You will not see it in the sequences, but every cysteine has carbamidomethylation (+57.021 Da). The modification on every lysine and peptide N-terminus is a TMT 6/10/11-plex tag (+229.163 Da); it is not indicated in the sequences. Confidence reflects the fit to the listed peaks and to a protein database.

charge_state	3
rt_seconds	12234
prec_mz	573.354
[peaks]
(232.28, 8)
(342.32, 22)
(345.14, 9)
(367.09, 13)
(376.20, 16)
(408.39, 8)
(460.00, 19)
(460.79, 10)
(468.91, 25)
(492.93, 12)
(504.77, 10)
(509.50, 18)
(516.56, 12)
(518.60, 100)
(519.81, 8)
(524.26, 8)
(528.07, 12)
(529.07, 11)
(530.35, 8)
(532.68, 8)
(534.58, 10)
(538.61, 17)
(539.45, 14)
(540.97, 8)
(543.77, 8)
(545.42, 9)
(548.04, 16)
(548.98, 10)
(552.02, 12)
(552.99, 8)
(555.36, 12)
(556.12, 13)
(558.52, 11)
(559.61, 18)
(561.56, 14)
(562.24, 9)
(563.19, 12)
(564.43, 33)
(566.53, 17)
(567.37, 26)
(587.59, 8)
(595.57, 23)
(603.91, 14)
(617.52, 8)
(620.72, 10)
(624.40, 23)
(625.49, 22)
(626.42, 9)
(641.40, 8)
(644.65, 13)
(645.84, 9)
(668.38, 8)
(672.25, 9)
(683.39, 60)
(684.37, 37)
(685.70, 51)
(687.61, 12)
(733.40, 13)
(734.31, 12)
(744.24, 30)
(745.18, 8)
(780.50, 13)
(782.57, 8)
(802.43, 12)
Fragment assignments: y2 +GR = 232.28, y3 +L = 345.14, y6 +PQL = 683.39, y7 +V = 782.57, y10++ +PSQ = 548.04, b4 = 624.40, b7++ +PSQ = 468.91, b8++ +V = 518.60, b11++ +PQL = 687.61, b12++ +L = 744.24
Leading candidate: LLPAPSQVPQLLGR
Chance of being right: 0.65

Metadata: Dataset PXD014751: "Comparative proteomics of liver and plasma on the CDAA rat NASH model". In terms of species, the sample is from Rattus norvegicus. The sample: strain: Han Wistar (RjHan:WI); time: 12 weeks on diet; diet: CDAA and CSAA animals mixed in one TMT plex. The proteins underwent trypsin digestion. Fragment spectra were generated by CID and measured on Orbitrap Fusion Lumos. Expect fragment mass errors of up to 0.5 m/z.